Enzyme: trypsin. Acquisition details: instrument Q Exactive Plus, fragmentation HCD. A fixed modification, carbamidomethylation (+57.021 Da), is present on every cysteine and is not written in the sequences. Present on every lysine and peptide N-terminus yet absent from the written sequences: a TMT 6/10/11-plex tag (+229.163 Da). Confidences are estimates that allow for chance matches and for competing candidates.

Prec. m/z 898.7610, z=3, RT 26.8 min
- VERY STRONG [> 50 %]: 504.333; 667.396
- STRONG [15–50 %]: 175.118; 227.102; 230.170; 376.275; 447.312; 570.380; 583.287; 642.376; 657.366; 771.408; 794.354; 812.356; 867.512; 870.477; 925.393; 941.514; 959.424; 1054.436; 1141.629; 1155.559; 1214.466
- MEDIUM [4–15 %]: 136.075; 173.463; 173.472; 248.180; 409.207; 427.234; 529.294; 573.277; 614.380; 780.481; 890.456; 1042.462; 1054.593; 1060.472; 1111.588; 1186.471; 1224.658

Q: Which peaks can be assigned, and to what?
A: y1+ at 175.118; cleaved tag at 230.170; y7+ at 657.366; y8+ at 771.408; b5+ at 794.354; y9+ at 870.477; b6+ at 925.393; y10+ at 941.514; b7+ at 1054.436; y11+ at 1054.593; y12+ at 1141.629; a8+ at 1186.471; b8+ at 1214.466

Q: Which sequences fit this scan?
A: SETCSMECPELSLAVNPGTLGGR
Confidence: almost certain, 99%
Alternatives: n/a
Probable co-eluting peptide: GQNIPSGPMIPWDR [z=2] - b3+ at 529.294; y4+ at 573.277; b4+ at 642.376; y10+ at 1155.559; b10+ at 1224.658